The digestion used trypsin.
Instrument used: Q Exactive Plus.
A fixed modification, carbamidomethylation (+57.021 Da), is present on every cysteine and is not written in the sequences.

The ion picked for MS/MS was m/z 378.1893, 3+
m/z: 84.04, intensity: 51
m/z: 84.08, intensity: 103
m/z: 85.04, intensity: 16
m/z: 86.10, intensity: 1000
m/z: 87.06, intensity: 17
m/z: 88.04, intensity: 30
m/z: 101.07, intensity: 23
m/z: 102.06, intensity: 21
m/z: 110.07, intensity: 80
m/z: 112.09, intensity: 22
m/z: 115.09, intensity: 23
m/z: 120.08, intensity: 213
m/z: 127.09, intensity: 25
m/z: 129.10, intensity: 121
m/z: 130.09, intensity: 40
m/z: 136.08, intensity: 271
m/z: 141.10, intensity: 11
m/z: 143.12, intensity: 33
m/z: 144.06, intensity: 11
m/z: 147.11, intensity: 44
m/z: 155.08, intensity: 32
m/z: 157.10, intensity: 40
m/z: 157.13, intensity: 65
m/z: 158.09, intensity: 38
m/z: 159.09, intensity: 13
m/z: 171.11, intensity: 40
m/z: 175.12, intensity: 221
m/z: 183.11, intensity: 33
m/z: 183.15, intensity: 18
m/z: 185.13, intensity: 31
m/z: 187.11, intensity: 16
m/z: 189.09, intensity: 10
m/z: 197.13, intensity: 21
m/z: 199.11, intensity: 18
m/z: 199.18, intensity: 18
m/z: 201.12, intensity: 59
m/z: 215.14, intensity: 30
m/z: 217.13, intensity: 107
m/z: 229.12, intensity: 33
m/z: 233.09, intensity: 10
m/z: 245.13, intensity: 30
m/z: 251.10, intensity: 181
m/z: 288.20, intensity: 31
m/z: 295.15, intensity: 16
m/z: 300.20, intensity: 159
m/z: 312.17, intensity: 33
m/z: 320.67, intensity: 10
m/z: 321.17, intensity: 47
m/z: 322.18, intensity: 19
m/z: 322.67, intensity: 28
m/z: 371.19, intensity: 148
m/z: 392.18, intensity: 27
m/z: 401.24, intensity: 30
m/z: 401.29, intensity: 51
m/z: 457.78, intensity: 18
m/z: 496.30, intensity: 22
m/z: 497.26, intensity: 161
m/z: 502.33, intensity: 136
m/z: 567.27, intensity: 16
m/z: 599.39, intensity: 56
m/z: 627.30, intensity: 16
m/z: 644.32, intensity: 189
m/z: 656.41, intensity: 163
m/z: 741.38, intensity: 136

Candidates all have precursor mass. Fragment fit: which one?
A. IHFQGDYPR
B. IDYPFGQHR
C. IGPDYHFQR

Answer: B
b and y ions matched in the spectrum: 1 for A, 9 for B and 2 for C.

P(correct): 99%
Assignments:
86.10 → Imm-L/I
136.08 → Imm-Y
175.12 → y(1)
120.08 → Imm-F
644.32 → y(5)
497.26 → y(4)
371.19 → y(6)^2+
741.38 → y(6)
217.13 → int. PF-28
110.07 → Imm-H
201.12 → a(2)
84.04 → Imm-Q-17
158.09 → y(1)-17
312.17 → y(2)
229.12 → b(2)
88.04 → Imm-D
245.13 → int. PF
322.67 → y(5)^2+
392.18 → b(3)
101.07 → Imm-Q
112.09 → Imm-R-17
567.27 → int. PFGQH
627.30 → y(5)-17
295.15 → y(2)-17